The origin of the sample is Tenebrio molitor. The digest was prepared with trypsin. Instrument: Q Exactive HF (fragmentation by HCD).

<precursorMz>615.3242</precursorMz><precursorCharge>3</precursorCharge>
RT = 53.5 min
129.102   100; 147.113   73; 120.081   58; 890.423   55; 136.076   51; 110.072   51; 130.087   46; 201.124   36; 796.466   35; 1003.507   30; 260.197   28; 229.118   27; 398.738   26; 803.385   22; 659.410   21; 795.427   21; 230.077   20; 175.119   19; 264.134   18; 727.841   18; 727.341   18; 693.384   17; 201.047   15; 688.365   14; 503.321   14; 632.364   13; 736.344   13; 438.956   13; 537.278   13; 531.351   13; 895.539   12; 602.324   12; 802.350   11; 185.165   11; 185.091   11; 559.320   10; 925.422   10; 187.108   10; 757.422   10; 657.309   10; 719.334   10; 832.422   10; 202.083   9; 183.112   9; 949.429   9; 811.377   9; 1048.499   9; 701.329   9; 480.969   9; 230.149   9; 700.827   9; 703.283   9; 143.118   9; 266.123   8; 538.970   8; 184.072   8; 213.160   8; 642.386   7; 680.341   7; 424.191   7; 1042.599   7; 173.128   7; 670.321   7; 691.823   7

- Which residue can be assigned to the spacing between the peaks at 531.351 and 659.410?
  Observed difference: 128.059. Matching residue: glutamine (Q). Residue mass: 128.059.

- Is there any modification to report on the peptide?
  The answer is no.

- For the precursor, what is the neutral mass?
  Computed: 1842.951 Da. Method: (m/z − 1.00728) × 3.

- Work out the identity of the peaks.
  {"147.113": "y1 +K", "260.197": "y2 +I", "531.351": "y5 +SAI", "659.410": "y6 +Q", "796.466": "y7 +H", "398.738": "y7++", "895.539": "y8 +V", "1042.599": "y9 +F", "693.384": "y12++ +EDV", "757.422": "y13++ +K", "538.970": "y14+++ +T", "230.077": "b2 +ND", "703.283": "b6", "802.350": "b7 +V", "949.429": "b8 +F", "1048.499": "b9 +V", "657.309": "b11++ +HQ", "700.827": "b12++ +S", "736.344": "b13++ +A", "129.102": "y1-H2O", "130.087": "y1-NH3", "642.386": "y6-NH3", "691.823": "b12-H2O++", "727.341": "b13-H2O++", "727.841": "b13-NH3++", "202.083": "a2", "230.149": "int(TK)", "266.123": "int(HQ)", "424.191": "int(HQSA)", "110.072": "imm(H)", "120.081": "imm(F)", "701.329": "b12++ iso1"}

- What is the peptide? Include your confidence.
  NDTKEDVFVHQSAIIK
Confidence: 99%
Other candidates: none close